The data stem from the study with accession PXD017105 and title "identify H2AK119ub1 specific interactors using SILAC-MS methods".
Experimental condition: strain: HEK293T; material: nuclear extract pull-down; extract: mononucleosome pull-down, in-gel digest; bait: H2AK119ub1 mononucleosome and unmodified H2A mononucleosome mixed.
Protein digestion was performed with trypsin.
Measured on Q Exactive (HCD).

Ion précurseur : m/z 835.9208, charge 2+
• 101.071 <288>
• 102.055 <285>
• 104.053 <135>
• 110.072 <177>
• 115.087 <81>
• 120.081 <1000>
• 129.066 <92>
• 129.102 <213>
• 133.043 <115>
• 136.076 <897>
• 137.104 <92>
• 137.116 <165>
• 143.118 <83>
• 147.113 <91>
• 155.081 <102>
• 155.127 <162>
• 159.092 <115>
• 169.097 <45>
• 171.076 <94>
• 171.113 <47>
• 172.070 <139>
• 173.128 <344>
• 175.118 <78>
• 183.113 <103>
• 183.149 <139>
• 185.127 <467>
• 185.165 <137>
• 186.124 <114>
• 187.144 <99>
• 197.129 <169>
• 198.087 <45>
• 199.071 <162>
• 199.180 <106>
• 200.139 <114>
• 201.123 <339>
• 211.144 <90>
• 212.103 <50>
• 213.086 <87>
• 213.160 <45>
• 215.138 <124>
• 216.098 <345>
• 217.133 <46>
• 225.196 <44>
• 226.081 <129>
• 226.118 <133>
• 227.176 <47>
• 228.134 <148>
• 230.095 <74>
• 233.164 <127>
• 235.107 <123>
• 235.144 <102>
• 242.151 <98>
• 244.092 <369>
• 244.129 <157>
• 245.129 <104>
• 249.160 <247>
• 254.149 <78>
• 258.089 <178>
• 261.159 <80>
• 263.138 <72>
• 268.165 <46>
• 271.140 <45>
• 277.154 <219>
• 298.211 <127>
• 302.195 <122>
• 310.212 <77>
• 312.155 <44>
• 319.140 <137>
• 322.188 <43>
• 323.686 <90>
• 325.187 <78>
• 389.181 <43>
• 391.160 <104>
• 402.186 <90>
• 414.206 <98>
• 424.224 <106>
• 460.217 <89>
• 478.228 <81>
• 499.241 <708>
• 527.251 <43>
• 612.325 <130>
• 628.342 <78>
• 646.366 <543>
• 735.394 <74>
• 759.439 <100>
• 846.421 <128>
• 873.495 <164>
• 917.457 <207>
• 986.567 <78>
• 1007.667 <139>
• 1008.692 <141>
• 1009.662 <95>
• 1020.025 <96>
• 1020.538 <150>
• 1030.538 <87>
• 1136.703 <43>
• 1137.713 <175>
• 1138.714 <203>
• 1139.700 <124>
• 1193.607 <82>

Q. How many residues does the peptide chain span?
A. Length: 15 residues.

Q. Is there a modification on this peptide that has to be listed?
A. Yes, it is modified: carbamidomethylation on C13 and a heavy SILAC label on K15.

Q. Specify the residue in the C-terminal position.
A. K = lysine.

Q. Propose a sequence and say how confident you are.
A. SGVYAYLASFLPC[+57.0215]SK[+8.0142] (high, 99%)

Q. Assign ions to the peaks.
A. 155.127 = y1, 402.186 = y3, 499.241 = y4, 612.325 = y5, 846.421 = y7, 917.457 = y8, 1030.538 = y9, 1193.607 = y10, 244.129 = b3, 478.228 = b5, 137.116 = y1-H2O, 226.118 = b3-H2O, 389.181 = b4-H2O, 460.217 = b5-H2O, 120.081 = Imm-F, 133.043 = Imm-C(cam), 136.076 = Imm-Y

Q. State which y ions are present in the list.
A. y1, y3, y4, y5, y7, y8, y9 and y10.

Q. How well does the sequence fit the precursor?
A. The mass error is +0.3 ppm, as the calculated m/z is 835.9205.

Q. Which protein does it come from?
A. Ubinuclein-1 (UBN1, Q9NPG3), residues 408 to 422.

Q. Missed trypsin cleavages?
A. There are none.